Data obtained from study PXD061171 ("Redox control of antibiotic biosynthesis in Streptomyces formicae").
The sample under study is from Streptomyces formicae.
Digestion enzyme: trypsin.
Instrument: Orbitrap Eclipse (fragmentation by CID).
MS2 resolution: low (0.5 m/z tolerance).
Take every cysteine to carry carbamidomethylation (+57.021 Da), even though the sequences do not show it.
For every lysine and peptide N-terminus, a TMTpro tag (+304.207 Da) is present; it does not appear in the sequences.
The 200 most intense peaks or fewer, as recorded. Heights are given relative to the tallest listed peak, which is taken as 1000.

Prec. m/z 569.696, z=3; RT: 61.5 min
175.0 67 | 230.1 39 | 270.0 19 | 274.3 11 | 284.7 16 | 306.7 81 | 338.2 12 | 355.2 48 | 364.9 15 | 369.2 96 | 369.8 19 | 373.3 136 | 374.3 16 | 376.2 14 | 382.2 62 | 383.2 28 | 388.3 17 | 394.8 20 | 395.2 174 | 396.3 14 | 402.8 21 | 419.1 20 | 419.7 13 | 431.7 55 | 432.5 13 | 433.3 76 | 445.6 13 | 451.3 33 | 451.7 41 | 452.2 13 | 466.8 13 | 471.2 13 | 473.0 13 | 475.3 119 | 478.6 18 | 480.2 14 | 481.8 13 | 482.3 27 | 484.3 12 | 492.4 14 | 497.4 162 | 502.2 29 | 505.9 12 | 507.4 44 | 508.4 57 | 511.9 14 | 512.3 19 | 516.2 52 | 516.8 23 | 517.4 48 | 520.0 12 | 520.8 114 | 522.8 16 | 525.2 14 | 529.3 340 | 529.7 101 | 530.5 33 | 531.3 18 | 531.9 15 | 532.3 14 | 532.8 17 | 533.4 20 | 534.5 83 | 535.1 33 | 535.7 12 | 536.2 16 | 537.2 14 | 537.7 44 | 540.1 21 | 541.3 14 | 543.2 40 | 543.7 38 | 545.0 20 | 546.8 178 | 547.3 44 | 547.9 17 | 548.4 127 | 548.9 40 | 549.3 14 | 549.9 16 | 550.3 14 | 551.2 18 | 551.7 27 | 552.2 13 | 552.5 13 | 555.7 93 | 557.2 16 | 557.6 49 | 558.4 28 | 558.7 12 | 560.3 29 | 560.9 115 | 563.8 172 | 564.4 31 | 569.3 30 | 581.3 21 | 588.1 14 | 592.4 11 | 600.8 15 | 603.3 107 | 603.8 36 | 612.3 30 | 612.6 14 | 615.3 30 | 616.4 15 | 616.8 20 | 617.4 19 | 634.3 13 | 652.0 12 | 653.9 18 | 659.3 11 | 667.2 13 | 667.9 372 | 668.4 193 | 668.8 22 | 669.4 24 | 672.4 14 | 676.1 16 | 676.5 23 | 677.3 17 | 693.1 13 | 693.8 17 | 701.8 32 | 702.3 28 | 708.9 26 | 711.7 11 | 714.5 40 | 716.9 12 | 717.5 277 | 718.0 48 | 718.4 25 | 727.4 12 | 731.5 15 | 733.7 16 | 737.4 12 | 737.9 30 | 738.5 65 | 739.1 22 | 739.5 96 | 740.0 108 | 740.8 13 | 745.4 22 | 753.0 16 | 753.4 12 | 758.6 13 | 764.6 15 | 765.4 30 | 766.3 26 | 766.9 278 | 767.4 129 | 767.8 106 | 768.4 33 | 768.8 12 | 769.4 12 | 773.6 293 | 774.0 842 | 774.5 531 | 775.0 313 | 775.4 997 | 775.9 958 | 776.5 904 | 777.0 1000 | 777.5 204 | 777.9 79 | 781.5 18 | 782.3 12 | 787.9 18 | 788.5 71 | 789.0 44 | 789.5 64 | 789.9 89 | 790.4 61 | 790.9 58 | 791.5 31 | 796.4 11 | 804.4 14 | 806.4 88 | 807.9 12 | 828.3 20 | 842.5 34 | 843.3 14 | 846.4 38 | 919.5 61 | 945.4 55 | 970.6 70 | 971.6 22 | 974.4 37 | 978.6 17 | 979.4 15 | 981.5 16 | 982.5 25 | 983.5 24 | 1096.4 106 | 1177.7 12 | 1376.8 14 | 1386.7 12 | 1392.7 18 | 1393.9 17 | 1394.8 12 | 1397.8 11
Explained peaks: y1 +R (175.0), y3 +VV (373.3), y4 +E (502.2), y5 +L (615.3), y6 +V (714.5), y7 +Q (842.5), y8 +Q (970.6), b1²⁺ +K (369.2), b3²⁺ +QQ (497.4), b4²⁺ +V (546.8), b5²⁺ +L (603.3), b6²⁺ +E (667.9), b7²⁺ +V (717.5), b8²⁺ +V (766.9), prec-H2O³⁺ (563.8), y3 13C (374.3), y5 13C (616.4), y7 13C (843.3), y8 13C (971.6)
Suggested sequence: KQQVLEVVR
Confidence: 90%
Modified residues: only the fixed ones
Chemical formula: C64[13C]14H137N17[15N]4O20
Explained intensity: 15%
Bonds covered: 8 of 8
Species: Streptomyces formicae